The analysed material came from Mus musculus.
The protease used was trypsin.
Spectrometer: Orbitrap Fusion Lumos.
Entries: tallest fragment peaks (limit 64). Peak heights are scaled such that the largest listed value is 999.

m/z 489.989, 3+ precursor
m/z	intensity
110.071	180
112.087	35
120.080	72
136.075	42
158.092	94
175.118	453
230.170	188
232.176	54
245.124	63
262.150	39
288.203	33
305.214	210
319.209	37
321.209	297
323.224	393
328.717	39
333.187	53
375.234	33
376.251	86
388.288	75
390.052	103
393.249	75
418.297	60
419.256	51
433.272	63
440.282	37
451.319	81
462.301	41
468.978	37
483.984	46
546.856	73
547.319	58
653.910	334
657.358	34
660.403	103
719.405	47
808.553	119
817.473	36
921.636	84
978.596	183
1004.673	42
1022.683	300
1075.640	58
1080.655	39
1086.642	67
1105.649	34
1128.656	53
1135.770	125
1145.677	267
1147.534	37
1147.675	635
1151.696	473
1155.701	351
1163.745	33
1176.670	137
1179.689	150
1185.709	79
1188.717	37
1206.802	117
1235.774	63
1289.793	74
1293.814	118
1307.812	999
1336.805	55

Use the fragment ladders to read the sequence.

Charge 3+ and m/z 489.989 put the neutral mass of the precursor at 1466.945 Da.

In the y series, reading runs from the C-terminus and begins at water plus a proton (19.018):
y1 175.118: +156.100 = R
y2 262.150: +87.032 = S
y3 333.187: +71.037 = A
y5 547.319: +214.132 = a gap that could be L/I + T
y6 660.403: +113.084 = L/I
Remainder from the last y ion to MH+: 807.55 = a gap that could be A + K(+304.21), after taking off the terminal +304.21

For the b series, read from the N-terminus and start from a proton (1.007):
b1 376.251: +375.244 = A with the terminal +304.21
b2 808.553: +432.302 = K(+304.21)
b3 921.636: +113.083 = L/I
b4 1022.683: +101.047 = T
b5 1135.770: +113.087 = L/I
b6 1206.802: +71.032 = A
MH+ minus water minus the last b ion: 243.14 = a gap that could be R + S

The matching sequence is [TMTpro]-AK[TMTpro]LTLASR, which has a calculated mass of 1466.943 Da. The steps do not tell L from I, so the letters chosen there are not shown by the ladders.

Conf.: 99%
Identified fragments:
m/z 112.087: Imm-R-NH3
m/z 158.092: y1-NH3
m/z 175.118: y1
m/z 245.124: y2-NH3
m/z 262.150: y2
m/z 305.214: tag ion
m/z 333.187: y3
m/z 376.251: b1
m/z 483.984: prec-H2O^3
m/z 546.856: y7^2
m/z 547.319: y5
m/z 660.403: y6
m/z 808.553: b2
m/z 921.636: b3
m/z 1004.673: b4-H2O
m/z 1022.683: b4
m/z 1135.770: b5
m/z 1206.802: b6